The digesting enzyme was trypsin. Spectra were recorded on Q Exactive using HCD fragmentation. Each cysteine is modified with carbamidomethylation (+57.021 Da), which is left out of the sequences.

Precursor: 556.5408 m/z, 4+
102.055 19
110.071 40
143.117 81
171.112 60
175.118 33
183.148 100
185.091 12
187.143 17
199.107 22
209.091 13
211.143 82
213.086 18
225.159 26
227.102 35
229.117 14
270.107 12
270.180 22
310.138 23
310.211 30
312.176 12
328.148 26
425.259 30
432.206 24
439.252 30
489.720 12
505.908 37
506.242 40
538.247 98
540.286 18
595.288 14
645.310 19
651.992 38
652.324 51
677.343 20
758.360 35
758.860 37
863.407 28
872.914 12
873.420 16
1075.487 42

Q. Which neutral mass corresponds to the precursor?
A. The m/z less the proton mass (1.00728), all multiplied by 4, is 2222.134 Da.

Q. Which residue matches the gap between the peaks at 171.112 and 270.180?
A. The residue matching the gap of 99.068 is valine (V), residue mass 99.068.

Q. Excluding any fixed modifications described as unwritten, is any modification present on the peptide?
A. The answer is no.

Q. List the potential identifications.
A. GLVPIVEPETLPDGEHDLHR - 99%

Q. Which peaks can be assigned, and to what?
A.
imm(E): 102.06
imm(H): 110.07
a2: 143.12
b2: 171.11
y1: 175.12
int. PI-CO: 183.15
int. PD-CO: 185.09
int. EP-CO: 199.11
int. EP-H2O: 209.09
int. PI: 211.14
int. PD: 213.09
int. EP: 227.10
int. VE: 229.12
int. PDG: 270.11
b3: 270.18
int. PET-H2O: 310.14
int. LVP: 310.21
y2: 312.18
int. PET: 328.15
y3: 425.26
y7^2: 432.21
int. PIVE: 439.25
y8^2: 489.72
y13^3: 505.91
y13^3 isotope: 506.24
y9^2: 538.25
y4: 540.29
y11^2: 645.31
y17^3: 651.99
y17^3 isotope: 652.32
y5: 677.34
y13^2: 758.36
y13^2 isotope: 758.86
y7: 863.41
y9: 1075.49

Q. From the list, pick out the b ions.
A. b2 and b3.

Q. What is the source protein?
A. Fructose-bisphosphate aldolase (bma-aldo-1, A0A0H5S7G0), residues 182 to 201.